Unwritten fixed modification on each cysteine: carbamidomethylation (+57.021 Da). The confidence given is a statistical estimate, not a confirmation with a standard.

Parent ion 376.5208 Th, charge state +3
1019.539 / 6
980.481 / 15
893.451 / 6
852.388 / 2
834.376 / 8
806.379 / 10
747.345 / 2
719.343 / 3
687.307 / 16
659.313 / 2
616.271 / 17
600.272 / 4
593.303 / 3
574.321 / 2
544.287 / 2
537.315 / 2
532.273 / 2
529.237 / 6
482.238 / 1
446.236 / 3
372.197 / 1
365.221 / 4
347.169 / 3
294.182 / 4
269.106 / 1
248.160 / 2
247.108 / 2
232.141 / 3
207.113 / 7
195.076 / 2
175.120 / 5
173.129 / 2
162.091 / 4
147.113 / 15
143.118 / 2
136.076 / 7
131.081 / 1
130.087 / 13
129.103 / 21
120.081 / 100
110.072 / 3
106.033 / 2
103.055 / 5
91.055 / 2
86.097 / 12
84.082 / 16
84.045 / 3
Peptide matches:
  FSGAREDAFK (near certain, 99%)
Elemental formula: C50H74N14O16; Theoretical neutral mass: 1126.5407 Da; Precursor error: -0.1 ppm; Backbone bonds with an ion: 5 of 9; From protein: Superoxide dismutase (BJF96_g6510, A0A2J8FSM9); Position in protein: 190-199; Precursor neutral mass: 1126.541 Da; Order not shown by the fragments: G3-D7
Peak identities: 84.045 (immonium E-18) | 84.082 (immonium K-17) | 120.081 (immonium F) | 129.103 (y1-18) | 130.087 (y1-17) | 147.113 (y1) | 207.113 (a2) | 294.182 (y2) | 365.221 (y3) | 372.197 (internal SGAR) | 806.379 (a8) | 834.376 (b8) | 893.451 (y8) | 980.481 (y9)

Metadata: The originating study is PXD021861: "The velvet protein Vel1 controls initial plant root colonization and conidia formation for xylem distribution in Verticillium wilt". Material from Verticillium dahliae JR2 was analysed. Conditions of this sample: strain: JR2; material: mycelium; medium: potato dextrose medium; time: 72 h growth; extract: GFP-Trap affinity pull-down. Digestion of the proteins employed trypsin. Mass spectrometer used: Q Exactive HF. Fragments with a clear isotope pattern were recalculated as singly charged ions.